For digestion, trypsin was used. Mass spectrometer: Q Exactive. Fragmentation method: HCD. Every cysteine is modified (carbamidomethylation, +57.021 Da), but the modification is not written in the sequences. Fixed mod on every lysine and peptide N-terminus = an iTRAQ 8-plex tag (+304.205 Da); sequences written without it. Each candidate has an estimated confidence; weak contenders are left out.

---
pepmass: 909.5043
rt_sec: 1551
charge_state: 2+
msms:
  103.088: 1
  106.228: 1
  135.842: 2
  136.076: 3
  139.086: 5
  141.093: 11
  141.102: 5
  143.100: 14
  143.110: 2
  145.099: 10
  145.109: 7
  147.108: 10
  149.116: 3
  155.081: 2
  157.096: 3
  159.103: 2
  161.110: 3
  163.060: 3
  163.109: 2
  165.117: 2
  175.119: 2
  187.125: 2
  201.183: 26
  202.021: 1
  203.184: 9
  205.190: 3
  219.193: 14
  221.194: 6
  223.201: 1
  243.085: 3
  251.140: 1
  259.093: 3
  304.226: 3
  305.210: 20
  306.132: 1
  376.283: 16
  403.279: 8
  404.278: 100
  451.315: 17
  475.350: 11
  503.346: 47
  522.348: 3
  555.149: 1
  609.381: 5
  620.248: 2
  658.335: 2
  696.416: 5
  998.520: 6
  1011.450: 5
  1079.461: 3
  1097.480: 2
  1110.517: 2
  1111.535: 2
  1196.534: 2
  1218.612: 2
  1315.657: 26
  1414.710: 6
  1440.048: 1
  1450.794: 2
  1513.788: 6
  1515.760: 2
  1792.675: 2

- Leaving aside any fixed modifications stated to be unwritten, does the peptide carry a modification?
  Modifications to report: none.

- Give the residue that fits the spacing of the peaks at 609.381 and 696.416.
  That is a gap of 87.035, so it matches serine (S) (residue mass 87.032).

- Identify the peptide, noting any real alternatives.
  VVPGYGGGMSSAK
Chance of being right: 0.99

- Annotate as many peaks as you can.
  136.076,immonium Y
155.081,int. PG
305.210,whole tag
376.283,a1+
404.278,b1+
451.315,y1+
475.350,a2+
503.346,b2+
522.348,y2+
609.381,y3+
658.335,y11++
696.416,y4+
998.520,y8+
1218.612,y10+
1315.657,y11+
1414.710,y12+

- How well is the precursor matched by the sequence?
  The theoretical value, m/z 909.5056, yields a relative error of -1.4 ppm.

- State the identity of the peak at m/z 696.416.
  The peak at m/z 696.416 is y4+: the last 4 residues (SSAK), charge 1+.

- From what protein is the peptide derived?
  Enoyl-[acyl-carrier-protein] reductase (NADH) (PCOR1329_LOCUS30084, A0ABN9SJG9, Prorocentrum cordatum), residues 194 to 206.